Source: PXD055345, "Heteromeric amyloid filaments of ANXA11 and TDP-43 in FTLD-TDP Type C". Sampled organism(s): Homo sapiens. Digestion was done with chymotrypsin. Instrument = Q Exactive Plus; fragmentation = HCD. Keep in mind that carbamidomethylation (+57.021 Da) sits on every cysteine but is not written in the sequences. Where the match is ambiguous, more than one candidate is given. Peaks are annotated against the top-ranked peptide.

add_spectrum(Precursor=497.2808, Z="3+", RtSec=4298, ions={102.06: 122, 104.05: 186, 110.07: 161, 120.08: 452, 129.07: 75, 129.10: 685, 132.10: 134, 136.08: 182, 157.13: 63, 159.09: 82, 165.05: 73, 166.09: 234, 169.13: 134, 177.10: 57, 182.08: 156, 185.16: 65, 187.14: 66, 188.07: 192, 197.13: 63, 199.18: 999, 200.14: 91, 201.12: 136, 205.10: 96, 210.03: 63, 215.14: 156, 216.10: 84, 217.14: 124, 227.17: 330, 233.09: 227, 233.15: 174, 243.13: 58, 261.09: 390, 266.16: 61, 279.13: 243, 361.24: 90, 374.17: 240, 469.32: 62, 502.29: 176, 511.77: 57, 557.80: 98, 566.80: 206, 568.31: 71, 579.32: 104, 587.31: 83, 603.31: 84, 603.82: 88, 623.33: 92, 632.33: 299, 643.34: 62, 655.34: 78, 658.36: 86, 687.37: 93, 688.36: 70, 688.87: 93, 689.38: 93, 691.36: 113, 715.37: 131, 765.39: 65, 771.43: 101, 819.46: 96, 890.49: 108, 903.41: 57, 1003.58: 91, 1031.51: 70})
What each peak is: immonium E = 102.06, immonium M = 104.05, y1 = 132.10, a2 = 199.18, y2-H2O = 215.14, b2 = 227.17, y2 = 233.15, y3 = 361.24, internal LME = 374.17, y9^2+ = 502.29, y10-H2O^2+ = 557.80, y11-H2O^2+ = 623.33, y11^2+ = 632.33, y12^2+ = 688.87, y12^2+ isotope = 689.38, y6 = 691.36, y7 = 819.46, y8 = 890.49, y9 = 1003.58
Rank 1: LLMELAKSQDKTL
Conf.: 0.99
Monoisotopic mass: 1488.8222 Da
From protein: Monoglyceride lipase (MGLL, Q99685)
Position in protein: 249-261
Organism: Homo sapiens
Order not shown by the fragments: M3-E4, S8-D10